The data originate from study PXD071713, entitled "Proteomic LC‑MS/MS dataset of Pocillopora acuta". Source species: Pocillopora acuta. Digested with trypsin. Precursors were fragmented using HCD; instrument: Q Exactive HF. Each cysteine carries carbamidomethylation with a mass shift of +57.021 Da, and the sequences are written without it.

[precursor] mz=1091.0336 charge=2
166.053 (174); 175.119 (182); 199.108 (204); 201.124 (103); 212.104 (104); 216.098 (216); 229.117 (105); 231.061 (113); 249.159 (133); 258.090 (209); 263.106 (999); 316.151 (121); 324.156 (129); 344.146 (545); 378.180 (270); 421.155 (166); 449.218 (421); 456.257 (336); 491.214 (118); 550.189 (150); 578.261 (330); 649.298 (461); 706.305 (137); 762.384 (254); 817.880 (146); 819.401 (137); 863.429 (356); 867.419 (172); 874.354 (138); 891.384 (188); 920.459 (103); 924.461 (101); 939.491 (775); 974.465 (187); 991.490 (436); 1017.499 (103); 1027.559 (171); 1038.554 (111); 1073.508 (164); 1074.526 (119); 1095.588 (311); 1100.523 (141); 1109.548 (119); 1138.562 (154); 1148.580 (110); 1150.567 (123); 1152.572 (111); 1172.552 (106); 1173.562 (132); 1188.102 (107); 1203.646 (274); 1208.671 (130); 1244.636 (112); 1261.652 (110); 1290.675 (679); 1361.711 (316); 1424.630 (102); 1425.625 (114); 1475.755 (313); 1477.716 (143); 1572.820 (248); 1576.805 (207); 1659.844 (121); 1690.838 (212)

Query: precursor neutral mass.
Mass (neutral) 2180.053 Da, computed as (m/z − 1.00728) × 2.

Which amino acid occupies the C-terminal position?
Lysine (K).

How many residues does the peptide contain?
20 residues long.

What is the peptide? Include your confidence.
DDLFNTNASIVQTLAEACAK
Assignment confidence: 99%
Not ruled out: none close

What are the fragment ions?
y2-17 = 201.124 | NT internal = 216.098 | DL internal = 229.117 | b2 = 231.061 | a3 = 316.151 | b3 = 344.146 | y3 = 378.180 | y4 = 449.218 | b4 = 491.214 | y5 = 578.261 | y6 = 649.298 | b6 = 706.305 | y7 = 762.384 | y8 = 863.429 | b8-17 = 874.354 | b8 = 891.384 | y9-17 = 974.465 | y9 = 991.490 | b11-18 = 1172.552 | b11-18 isotope = 1173.562 | y11 = 1203.646 | y12 = 1290.675 | y13 = 1361.711 | y14 = 1475.755 | y15 = 1576.805 | y16 = 1690.838